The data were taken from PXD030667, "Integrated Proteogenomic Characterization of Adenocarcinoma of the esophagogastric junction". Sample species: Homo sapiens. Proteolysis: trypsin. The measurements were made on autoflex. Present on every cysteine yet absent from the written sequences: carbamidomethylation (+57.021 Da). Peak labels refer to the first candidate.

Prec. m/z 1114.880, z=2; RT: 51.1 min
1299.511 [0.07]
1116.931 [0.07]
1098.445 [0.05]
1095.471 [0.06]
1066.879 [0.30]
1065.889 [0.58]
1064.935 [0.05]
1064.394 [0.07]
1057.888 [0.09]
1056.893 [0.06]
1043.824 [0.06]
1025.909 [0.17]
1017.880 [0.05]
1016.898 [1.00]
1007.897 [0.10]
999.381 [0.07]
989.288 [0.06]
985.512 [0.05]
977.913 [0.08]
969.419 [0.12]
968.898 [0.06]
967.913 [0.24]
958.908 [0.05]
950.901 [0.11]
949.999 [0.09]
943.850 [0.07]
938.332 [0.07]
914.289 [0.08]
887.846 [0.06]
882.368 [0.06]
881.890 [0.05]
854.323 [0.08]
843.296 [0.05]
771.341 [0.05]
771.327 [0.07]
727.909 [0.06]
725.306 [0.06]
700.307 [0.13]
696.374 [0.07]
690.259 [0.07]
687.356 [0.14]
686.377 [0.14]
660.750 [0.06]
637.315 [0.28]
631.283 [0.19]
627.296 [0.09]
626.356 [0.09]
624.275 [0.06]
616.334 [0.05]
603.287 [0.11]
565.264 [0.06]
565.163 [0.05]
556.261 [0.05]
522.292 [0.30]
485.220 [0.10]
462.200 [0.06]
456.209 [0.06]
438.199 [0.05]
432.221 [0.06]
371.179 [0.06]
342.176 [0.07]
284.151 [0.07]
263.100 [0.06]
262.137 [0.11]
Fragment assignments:
262.14  y2+
522.29  y4+
637.32  y5+
1064.39  y8+
631.28  b6+
1095.47  y9-H3PO4+
700.31  b7-H3PO4+
771.34  b8-H3PO4+
938.33  b9-H3PO4+
603.29  a6+
1065.89  precursor-H3PO4++
Rank 1: ATSSHFS(+79.97)AS(+79.97)EES(+79.97)MDFLDK [0.90]
Mods: phosphorylation on S7, phosphorylation on S9 and phosphorylation on S12
Molecular formula: C84H128N21O42P3S
Calculated monoisotopic mass: 2227.7459 Da
Cleavages seen: 5 of 17
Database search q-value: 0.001
Protein match: MYND-type zinc finger-containing chromatin reader ZMYND8 (ZMYND8, Q9ULU4)
Residues: 454-471
Organism: Homo sapiens
Observed mass: 2227.745 Da
Residues the ladder does not order: A1-F6, S7-E10, E11-M13, F15-L16, D17-K18